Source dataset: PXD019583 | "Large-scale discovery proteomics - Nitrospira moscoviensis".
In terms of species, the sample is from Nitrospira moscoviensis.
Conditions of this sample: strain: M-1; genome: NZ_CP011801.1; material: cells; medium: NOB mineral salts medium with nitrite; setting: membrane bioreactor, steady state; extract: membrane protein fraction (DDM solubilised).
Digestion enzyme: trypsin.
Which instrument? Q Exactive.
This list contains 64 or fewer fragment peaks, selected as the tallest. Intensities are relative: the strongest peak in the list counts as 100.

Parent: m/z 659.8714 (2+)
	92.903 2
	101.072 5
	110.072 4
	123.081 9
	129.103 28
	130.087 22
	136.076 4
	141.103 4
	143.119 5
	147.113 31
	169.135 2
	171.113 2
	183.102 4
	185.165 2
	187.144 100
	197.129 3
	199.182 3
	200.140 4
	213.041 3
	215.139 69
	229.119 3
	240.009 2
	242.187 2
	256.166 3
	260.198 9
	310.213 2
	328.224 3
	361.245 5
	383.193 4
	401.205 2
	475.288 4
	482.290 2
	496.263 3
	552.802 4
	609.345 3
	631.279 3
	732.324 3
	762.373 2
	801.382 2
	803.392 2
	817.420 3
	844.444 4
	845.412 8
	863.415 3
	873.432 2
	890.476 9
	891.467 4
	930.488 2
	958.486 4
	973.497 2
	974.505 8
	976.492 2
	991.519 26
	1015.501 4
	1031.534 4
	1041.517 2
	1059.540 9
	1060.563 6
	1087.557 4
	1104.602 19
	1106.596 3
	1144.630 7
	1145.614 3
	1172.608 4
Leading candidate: TLITGSRDNTIK
How sure: 0.99
Alternatives: -
Mods: none
Chemical formula: C55H99N17O20
Monoisotopic mass: 1317.7252 Da
Share of listed intensity explained: 71%
Bonds covered: 8 of 11
From protein: Uncharacterized protein (NITMOv2_3628, A0A0K2GGD6)
Residues: 261-272
Measured neutral mass: 1317.728 Da
Peak annotations: {"147.113": "y1", "260.198": "y2", "361.245": "y3", "475.288": "y4", "890.476": "y8", "991.519": "y9", "496.263": "y9++", "1104.602": "y10", "552.802": "y10++", "609.345": "y11++", "215.139": "b2", "328.224": "b3", "844.444": "b8", "958.486": "b9", "1059.540": "b10", "129.103": "y1-H2O", "130.087": "y1-NH3", "242.187": "y2-H2O", "873.432": "y8-NH3", "973.497": "y9-H2O", "197.129": "b2-H2O", "310.213": "b3-H2O", "187.144": "a2"}